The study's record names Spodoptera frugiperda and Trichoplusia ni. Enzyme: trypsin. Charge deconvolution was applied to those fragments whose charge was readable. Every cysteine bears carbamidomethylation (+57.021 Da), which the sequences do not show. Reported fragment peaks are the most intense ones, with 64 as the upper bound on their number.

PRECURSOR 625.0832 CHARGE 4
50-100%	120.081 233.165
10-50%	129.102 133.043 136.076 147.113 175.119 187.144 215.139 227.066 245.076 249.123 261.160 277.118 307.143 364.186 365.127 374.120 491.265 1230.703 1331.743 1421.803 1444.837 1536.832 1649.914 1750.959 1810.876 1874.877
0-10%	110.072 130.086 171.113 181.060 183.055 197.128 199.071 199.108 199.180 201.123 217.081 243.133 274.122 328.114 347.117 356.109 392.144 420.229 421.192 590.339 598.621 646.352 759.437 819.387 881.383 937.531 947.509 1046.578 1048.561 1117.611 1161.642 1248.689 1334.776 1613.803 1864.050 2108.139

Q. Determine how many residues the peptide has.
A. 21 residues long.

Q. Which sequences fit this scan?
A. {"LFEDEITLDSLQRPHLVALCK": "very high"}

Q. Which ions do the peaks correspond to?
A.
110.072 immonium H
120.081 immonium F
129.102 y1-H2O
130.086 y1-NH3
133.043 immonium C(cam)
147.113 y1
171.113 int. VA
187.144 int. IT-CO
197.128 int. IT-H2O
201.123 int. SL
215.139 int. IT
217.081 int. ED-CO
227.066 int. ED-H2O
233.165 a2
243.133 int. EI
245.076 int. ED
249.123 int. FE-CO
261.160 b2
274.122 int. LC
277.118 int. FE
307.143 y2
356.109 int. EDE-H2O
374.120 int. EDE
392.144 int. FED
420.229 y3
491.265 y4
590.339 y5
937.531 y8
1334.776 y11
1421.803 y12
1536.832 y13
1649.914 y14
1750.959 y15
1864.050 y16

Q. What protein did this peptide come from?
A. Mitochondrial proton/calcium exchanger protein (LOC118276261, A0A2H1VBJ8, Spodoptera frugiperda), residues 273 to 293; the same sequence is also encoded elsewhere (other genes: 1).